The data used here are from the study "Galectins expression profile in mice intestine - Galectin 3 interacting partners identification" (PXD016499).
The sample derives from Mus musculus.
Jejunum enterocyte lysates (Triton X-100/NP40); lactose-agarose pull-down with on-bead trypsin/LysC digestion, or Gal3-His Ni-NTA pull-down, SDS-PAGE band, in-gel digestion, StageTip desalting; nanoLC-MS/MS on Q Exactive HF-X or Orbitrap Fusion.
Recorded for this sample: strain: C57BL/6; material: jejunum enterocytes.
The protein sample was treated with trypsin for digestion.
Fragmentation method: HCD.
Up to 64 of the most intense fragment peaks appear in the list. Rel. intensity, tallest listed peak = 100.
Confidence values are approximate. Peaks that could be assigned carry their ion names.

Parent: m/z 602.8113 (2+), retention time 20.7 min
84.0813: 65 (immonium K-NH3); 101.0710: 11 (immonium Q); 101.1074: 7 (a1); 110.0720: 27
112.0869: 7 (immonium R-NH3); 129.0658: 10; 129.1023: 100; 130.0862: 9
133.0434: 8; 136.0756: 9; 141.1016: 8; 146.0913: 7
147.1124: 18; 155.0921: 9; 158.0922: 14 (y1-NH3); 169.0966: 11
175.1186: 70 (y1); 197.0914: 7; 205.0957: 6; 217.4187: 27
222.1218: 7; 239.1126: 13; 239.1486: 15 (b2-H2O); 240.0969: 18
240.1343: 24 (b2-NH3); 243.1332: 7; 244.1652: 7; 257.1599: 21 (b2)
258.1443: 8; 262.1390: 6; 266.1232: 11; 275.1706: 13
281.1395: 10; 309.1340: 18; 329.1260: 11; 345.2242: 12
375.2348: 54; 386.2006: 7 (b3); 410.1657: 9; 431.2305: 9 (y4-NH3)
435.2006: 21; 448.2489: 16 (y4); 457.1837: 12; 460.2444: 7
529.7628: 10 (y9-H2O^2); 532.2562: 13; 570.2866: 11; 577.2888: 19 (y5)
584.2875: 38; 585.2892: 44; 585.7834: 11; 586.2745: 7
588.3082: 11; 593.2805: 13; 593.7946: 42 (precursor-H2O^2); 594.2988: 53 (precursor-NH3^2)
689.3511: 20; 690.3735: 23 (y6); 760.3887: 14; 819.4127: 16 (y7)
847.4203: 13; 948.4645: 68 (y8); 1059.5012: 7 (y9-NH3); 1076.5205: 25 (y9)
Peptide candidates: {"KQEELETATR": "99%"}
Chemical formula: C49H85N15O20
Calculated monoisotopic mass: 1203.6095 Da
Precursor error: -1.2 ppm
Matched intensity: 43%
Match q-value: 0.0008
From protein: Glycerol-3-phosphate dehydrogenase, mitochondrial (Gpd2, Q64521)
Protein positions: 588-597
Order not shown by the fragments: T7-T9